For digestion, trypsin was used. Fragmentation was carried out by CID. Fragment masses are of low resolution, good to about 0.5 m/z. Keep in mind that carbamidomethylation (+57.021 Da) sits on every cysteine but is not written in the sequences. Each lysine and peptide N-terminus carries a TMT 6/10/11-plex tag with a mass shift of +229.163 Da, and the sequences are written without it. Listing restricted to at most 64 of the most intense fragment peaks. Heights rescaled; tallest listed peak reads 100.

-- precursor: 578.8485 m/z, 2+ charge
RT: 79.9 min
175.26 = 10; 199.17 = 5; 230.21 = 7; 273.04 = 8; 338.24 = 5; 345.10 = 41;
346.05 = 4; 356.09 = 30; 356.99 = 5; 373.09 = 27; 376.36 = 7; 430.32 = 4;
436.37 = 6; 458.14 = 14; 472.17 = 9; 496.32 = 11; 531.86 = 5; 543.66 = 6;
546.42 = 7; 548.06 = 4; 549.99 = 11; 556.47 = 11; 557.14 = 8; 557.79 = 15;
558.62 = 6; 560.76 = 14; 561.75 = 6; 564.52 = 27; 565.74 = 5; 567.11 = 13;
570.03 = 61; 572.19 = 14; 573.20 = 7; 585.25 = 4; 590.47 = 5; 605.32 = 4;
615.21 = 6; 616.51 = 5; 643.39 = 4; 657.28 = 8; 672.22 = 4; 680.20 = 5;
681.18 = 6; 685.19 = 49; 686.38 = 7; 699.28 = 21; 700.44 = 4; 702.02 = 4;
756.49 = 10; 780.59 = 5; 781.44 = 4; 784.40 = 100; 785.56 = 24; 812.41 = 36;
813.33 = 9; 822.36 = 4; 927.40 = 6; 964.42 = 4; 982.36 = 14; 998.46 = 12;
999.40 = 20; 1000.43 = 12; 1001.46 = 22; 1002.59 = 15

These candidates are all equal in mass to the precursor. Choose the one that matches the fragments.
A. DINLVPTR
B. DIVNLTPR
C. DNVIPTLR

DINLVPTR, labeled A.

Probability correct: 99%
Labelled peaks: b1 345.10, y3-NH3 356.09, y3-NH3 iso1 356.99, y3 373.09, b2 458.14, y4 472.17, parent-H2O^2 570.03, b3 572.19, y5 585.25, a4 657.28, b4 685.19, b4 iso1 686.38, y6 699.28, y6 iso1 700.44, b5 784.40, b5 iso1 785.56, y7 812.41, y7 iso1 813.33, b7-H2O 964.42, b7 982.36